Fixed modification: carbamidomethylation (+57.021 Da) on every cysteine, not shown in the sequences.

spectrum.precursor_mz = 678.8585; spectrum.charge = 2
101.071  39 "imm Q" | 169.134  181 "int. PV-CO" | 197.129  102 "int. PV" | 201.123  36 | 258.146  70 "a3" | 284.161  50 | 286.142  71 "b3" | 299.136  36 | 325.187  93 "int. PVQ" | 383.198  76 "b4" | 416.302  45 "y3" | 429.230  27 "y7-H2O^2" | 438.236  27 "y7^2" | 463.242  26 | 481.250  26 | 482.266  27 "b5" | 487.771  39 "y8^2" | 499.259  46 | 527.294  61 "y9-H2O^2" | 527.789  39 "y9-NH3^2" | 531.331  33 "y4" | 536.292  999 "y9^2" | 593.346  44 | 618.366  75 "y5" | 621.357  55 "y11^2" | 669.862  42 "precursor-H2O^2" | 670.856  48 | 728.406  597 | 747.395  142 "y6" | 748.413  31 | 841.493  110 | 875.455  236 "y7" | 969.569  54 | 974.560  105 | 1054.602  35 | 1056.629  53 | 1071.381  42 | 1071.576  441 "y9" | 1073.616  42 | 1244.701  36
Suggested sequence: N[Deamidated]GLPVQESDRLK (prob. 99%)
Formula: C57H97N17O21; Monoisotopic mass: 1355.7045 Da; Cleavages seen: 8 of 11; Protein match: Myosin-binding protein C, slow-type (MYBPC1, Q00872); Organism: Homo sapiens; Measured neutral mass: 1355.702 Da; Residues the ladder does not order: G2-L3, R10-K12

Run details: The analysed material came from Homo sapiens. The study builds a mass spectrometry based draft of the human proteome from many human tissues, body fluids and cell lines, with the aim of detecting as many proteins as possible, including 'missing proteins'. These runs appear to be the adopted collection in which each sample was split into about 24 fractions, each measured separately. Digested with trypsin. Method used for fragmentation: HCD.